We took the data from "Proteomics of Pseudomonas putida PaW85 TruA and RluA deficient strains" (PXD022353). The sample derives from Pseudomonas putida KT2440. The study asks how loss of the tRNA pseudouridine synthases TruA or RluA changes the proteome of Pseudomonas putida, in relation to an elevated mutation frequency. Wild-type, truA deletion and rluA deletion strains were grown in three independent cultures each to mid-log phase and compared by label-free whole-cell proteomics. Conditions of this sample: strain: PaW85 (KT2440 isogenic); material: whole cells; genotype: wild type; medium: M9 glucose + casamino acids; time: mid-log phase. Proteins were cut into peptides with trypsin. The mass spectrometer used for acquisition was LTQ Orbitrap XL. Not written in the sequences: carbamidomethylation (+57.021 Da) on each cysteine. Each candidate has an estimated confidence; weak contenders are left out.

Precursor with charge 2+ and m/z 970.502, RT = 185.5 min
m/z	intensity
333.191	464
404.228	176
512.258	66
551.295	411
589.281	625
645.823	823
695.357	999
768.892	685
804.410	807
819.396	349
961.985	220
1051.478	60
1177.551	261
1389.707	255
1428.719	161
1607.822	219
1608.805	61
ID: RAPTEQEIHDLVFAWK
ID confidence: very likely, 90%
Other candidates: none found
Modified residues: none | Molecular formula: C89H134N24O25 | Monoisotopic mass: 1938.9952 Da | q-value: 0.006 | Protein: Bifunctional purine biosynthesis protein PurH (purH, Q88DK3) | Position in protein: 413-428 | Taxon: Pseudomonas putida
Ions assigned:
333.191  y2
404.228  y3
551.295  y4
589.281  b10++
645.823  b11++
695.357  b12++
768.892  b13++
804.410  b14++
961.985  prec-NH3++
1177.551  b10
1389.707  b12
1607.822  b14